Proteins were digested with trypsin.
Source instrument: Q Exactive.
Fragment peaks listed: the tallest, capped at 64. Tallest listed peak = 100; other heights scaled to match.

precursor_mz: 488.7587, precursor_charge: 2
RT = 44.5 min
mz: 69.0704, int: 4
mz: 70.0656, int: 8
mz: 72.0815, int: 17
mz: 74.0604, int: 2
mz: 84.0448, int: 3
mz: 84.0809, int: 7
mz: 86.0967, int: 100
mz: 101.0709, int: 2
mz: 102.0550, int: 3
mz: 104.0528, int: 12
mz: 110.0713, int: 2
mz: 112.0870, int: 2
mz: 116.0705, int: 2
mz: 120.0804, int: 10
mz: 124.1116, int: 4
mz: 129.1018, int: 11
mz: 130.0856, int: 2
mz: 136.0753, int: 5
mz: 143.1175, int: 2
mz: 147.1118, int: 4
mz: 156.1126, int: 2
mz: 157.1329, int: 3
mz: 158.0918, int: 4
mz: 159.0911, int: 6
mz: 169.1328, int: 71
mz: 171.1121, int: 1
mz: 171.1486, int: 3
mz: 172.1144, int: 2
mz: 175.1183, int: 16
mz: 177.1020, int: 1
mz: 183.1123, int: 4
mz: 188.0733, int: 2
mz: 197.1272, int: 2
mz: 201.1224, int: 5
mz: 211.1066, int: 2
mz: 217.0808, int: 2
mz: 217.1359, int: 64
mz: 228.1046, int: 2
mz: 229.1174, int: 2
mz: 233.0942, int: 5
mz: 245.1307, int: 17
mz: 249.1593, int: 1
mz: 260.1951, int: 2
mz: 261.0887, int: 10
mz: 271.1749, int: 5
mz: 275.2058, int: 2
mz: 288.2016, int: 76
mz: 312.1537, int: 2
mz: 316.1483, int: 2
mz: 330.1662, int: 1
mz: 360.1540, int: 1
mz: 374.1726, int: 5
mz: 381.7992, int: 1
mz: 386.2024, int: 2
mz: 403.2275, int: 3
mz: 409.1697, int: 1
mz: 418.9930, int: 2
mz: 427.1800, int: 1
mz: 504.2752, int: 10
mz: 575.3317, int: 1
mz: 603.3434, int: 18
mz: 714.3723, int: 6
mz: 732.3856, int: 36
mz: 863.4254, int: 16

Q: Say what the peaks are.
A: [(175.1183, "y1 +R"), (288.2016, "y2 +L"), (403.2275, "y3 +D"), (504.2752, "y4 +T"), (603.3434, "y5 +V"), (732.3856, "y6 +E"), (863.4254, "y7 +M"), (245.1307, "b2 +IM"), (374.1726, "b3 +E"), (158.0918, "y1-NH3"), (271.1749, "y2-NH3"), (386.2024, "y3-NH3"), (714.3723, "y6-H2O"), (217.1359, "a2"), (183.1123, "int. VT-H2O"), (201.1224, "int. VT"), (211.1066, "int. EV-H2O"), (217.0808, "int. TD"), (229.1174, "int. EV"), (233.0942, "int. ME-CO"), (261.0887, "int. ME"), (312.1537, "int. EVT-H2O"), (316.1483, "int. VTD"), (330.1662, "int. EVT"), (72.0815, "imm. V"), (74.0604, "imm. T"), (84.0448, "imm. E-H2O"), (86.0967, "imm. L/I"), (102.0550, "imm. E"), (104.0528, "imm. M"), (112.0870, "imm. R-NH3")]

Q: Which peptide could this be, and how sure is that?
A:
  IMEVTDLR | 99%

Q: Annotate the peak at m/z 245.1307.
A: The peak at m/z 245.1307 is b2: the first 2 residues (IM), charge 1+.

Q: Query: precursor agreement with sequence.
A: By calculation the m/z is 488.7602, which means an error of -3.1 ppm.